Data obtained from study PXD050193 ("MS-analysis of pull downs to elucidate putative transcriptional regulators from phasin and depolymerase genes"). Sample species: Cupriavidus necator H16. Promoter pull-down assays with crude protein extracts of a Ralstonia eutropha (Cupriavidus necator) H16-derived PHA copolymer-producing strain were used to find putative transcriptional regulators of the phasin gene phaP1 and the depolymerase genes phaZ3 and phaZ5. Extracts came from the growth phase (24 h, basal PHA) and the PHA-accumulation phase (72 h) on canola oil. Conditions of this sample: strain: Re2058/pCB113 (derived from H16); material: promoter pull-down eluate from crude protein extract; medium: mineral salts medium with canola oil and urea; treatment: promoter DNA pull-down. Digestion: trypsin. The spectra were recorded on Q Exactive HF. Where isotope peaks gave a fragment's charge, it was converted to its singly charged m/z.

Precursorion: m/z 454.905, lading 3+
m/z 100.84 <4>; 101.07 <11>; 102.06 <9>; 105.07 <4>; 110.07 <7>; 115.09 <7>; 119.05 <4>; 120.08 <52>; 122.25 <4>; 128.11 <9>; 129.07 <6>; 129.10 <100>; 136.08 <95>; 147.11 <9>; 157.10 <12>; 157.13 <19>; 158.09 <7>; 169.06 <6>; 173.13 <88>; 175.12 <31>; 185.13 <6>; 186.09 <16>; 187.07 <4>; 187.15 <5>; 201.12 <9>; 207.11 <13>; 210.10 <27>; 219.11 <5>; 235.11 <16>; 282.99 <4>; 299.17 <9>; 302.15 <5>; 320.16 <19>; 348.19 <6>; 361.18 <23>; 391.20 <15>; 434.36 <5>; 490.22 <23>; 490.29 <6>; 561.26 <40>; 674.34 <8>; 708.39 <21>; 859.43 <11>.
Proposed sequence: GVYAIGQIAEGER 99%
Formula: C59H95N17O20
Intensity explained: 65%
Cleavages seen: 9 of 12
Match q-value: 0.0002
Source protein: Putative methyltransferase (H16_A3682, Q0K5I2)
Neutral mass: 1361.693 Da
Order taken from the database: G1-V2, G6-Q7, G11-E12
Marked peaks:
- Q immonium, 101.07
- E immonium, 102.06
- a2, 129.10
- Y immonium, 136.08
- b2, 157.10
- internal-AI-CO, 157.13
- y1-NH3, 158.09
- internal-EG-H2O, 169.06
- y1, 175.12
- internal-AI, 185.13
- internal-GQ, 186.09
- internal-EG, 187.07
- internal-YA-CO, 207.11
- internal-YA, 235.11
- internal-IGQ, 299.17
- b3-H2O, 302.15
- b3, 320.16
- internal-YAI, 348.19
- y3, 361.18
- b4, 391.20
- y4, 490.22
- y5, 561.26
- y6, 674.34
- y8, 859.43